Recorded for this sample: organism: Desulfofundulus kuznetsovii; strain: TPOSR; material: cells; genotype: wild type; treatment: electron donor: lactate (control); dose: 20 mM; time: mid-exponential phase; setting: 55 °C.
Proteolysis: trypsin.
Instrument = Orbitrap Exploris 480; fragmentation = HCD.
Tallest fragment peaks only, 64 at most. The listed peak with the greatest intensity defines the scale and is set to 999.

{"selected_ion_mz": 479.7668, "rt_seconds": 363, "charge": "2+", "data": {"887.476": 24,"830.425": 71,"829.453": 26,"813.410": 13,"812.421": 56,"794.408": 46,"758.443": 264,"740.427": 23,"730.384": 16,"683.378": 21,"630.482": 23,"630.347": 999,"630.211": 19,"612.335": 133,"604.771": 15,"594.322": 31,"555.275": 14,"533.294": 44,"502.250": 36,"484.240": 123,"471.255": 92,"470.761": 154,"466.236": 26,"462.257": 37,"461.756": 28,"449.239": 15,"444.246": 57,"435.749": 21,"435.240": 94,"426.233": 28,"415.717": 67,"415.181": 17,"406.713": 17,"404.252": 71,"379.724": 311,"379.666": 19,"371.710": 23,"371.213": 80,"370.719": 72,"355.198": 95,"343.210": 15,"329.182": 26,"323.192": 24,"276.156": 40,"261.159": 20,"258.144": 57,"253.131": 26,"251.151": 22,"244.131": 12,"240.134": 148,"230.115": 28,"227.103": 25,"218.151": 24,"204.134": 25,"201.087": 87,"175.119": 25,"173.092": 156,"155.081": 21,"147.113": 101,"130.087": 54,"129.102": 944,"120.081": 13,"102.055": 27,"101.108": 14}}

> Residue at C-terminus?
K, that is, lysine.

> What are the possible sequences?
1. AEKPEKEK [99%]

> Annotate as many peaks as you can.
101.108: immonium K | 102.055: immonium E | 129.102: y1-H2O | 130.087: y1-NH3 | 147.113: y1 | 173.092: a2 | 201.087: b2 | 227.103: internal-PE | 258.144: y2-H2O | 276.156: y2 | 329.182: b3 | 355.198: internal-EKP | 370.719: y6-H2O(2+) | 371.213: y6-NH3(2+) | 379.724: y6(2+) | 404.252: y3 | 406.713: b7(2+) | 426.233: b4 | 435.240: y7-H2O(2+) | 444.246: y7(2+) | 470.761: precursor-H2O(2+) | 471.255: precursor-NH3(2+) | 484.240: internal-EKPE | 533.294: y4 | 555.275: b5 | 612.335: y5-H2O | 630.347: y5 | 683.378: b6 | 740.427: y6-H2O | 758.443: y6 | 794.408: b7-H2O | 812.421: b7 | 887.476: y7

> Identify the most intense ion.
Ion: y5. m/z: 630.347. Corresponds to the last 5 residues (PEKEK), charge 1+.

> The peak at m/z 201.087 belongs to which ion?
Peak m/z 201.087 -> b2: the first 2 residues (AE), charge 1+.

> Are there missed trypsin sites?
1 altogether: after K6.